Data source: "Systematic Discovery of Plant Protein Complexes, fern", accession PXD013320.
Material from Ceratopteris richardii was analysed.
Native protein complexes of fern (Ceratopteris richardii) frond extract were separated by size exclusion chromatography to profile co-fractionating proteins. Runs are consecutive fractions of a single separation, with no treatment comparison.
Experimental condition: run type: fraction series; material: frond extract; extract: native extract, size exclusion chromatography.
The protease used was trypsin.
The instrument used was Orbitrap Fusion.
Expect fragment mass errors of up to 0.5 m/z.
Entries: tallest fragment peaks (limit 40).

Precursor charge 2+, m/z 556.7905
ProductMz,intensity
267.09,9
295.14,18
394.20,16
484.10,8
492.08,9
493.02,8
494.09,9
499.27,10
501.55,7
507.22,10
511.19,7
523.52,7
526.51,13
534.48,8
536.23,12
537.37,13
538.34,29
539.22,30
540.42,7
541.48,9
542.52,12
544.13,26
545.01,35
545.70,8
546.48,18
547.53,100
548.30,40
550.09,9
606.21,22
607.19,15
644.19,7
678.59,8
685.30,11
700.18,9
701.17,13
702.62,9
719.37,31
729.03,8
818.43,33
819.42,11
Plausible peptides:
#1 FFVLSQTDR: good
Elemental formula: C51H77N13O15
Cleavages seen: 3 of 8
Taxon: Ceratopteris richardii
Observed mass: 1111.566 Da
Peaks accounted for: [(267.09, "a2+"), (295.14, "b2+"), (394.20, "b3+"), (507.22, "b4+"), (547.53, "p-H2O++"), (606.21, "y5+"), (719.37, "y6+"), (818.43, "y7+"), (819.42, "y7+ isotope")]